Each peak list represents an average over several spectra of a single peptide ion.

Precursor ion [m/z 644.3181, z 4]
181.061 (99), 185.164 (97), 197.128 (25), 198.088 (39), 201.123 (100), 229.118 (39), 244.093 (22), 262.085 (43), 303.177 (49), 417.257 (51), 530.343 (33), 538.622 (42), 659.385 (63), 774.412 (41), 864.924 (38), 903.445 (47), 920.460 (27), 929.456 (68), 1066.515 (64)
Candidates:
1) NM[+15.9949]QDLVEDYKKKYEDEINKR - very strong, 99%
Mods: oxidation on M2
Share of listed intensity explained: 73%
Bonds covered: 10 of 19
Protein match: Keratin, type II cytoskeletal 2 epidermal (KRT2, P35908)
Position in protein: 256-275
Protein's organism: Homo sapiens
Matched peaks:
ion	m/z
int DL-CO	201.123
y14(2+)	929.456
y8	1066.515
y5	659.385
y3	417.257
y7	903.445
b2	262.085
y12(3+)	538.622
y6	774.412
int DL	229.118
b2-CH4SO	198.088
y13(2+)	864.924
y4	530.343
y14-H2O(2+)	920.460
int QD	244.093

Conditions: Sample from Homo sapiens. The method of fragmentation was HCD.